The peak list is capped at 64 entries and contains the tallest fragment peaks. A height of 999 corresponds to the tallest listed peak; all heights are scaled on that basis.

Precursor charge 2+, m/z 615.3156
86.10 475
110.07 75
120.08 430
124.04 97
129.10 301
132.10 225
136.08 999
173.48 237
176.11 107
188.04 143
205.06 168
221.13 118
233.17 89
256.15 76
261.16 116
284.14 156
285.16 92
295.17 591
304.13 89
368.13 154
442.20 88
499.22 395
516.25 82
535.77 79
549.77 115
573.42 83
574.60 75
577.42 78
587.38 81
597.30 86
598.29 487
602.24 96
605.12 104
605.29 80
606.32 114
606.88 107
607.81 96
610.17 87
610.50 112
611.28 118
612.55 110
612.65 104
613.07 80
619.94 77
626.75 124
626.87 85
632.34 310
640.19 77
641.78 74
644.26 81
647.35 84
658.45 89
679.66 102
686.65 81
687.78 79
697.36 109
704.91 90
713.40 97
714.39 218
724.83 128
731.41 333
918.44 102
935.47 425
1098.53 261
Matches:
#1 FTLGNVVGM(ox)YL | high, 98%
Modifications: oxidation on M9; Chemical formula: C57H88N12O16S; Theoretical neutral mass: 1228.6162 Da; Error: +0.4 ppm; Intensity explained: 60%; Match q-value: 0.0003; Protein match: Short transmembrane mitochondrial protein 1 (STMP1, E0CX11); Location: 8-18; Residues the ladder does not order: F1-N5
Fragment annotation:
m/z 86.10: immonium L/I
m/z 120.08: immonium F
m/z 132.10: y1
m/z 136.08: immonium Y
m/z 205.06: int GM(ox)
m/z 221.13: a2
m/z 285.16: int LGN
m/z 295.17: y2
m/z 304.13: int VGM(ox)
m/z 368.13: int GM(ox)Y
m/z 442.20: y3
m/z 499.22: y4
m/z 516.25: b5-NH3
m/z 598.29: y5
m/z 606.32: parent-H2O^2
m/z 632.34: b6
m/z 697.36: y6
m/z 713.40: b7-H2O
m/z 714.39: b7-NH3
m/z 731.41: b7
m/z 918.44: b9-NH3
m/z 935.47: b9
m/z 1098.53: b10

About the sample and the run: The sample derives from Homo sapiens. Enzyme field: none; sample not digested. Mass spectrometer Orbitrap Fusion, fragmentation HCD.